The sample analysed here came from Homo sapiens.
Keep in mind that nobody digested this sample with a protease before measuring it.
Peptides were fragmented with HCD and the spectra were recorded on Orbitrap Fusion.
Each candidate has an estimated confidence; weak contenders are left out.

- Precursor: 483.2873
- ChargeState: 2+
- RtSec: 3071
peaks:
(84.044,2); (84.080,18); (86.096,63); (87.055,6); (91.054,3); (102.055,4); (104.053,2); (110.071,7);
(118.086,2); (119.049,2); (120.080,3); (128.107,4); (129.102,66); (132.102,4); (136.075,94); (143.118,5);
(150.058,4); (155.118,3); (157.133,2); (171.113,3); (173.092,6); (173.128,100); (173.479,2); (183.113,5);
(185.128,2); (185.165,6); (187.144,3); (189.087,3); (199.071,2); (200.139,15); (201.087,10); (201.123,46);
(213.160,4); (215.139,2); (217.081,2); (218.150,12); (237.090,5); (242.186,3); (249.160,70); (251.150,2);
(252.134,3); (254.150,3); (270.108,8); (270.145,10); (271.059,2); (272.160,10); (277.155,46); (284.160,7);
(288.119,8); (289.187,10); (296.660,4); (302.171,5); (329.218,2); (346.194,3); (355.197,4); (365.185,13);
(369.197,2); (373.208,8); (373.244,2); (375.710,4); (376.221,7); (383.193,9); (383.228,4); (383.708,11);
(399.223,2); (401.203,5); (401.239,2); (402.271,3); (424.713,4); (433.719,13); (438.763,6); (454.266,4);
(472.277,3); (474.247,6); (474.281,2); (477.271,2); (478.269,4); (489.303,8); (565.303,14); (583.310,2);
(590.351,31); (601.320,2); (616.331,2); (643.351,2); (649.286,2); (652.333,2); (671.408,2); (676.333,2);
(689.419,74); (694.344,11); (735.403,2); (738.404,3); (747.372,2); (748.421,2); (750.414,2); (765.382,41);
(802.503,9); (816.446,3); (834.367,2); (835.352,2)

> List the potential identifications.
YLVTSIAKA
Estimated probability: 99%

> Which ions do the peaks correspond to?
y(2)+ at 218.15 | y(3)+ at 289.19 | y(4)+ at 402.27 | y(5)+ at 489.30 | y(6)+ at 590.35 | y(7)+ at 689.42 | y(8)+ at 802.50 | b(2)+ at 277.16 | b(3)+ at 376.22 | b(4)+ at 477.27 | b(7)+ at 748.42 | b(8)++ at 438.76 | y(2)-H2O+ at 200.14 | y(2)-NH3+ at 201.12 | y(3)-NH3+ at 272.16 | y(5)-NH3+ at 472.28 | y(7)-H2O+ at 671.41 | a(2)+ at 249.16 | precursor-H2O++ at 474.28 | IA-CO internal at 157.13 | IA internal at 185.13 | LV-CO internal at 185.17 | TS internal at 189.09 | LV internal at 213.16 | TSI-H2O internal at 284.16 | TSI internal at 302.17 | TSIA internal at 373.21 | LVTS internal at 401.24 | imm K-NH3 at 84.08 | imm L/I at 86.10 | imm Y at 136.08
Looks chimeric with: SLAESIKSM/2 at m/z 483.25, with y(1)+ at 150.06 | y(2)+ at 237.09 | y(3)+ at 365.19 | b(4)+ at 401.20 | y(4)+ at 478.27 | y(5)+ at 565.30 | b(6)+ at 601.32 | y(6)+ at 694.34 | y(7)+ at 765.38 | b(8)+ at 816.45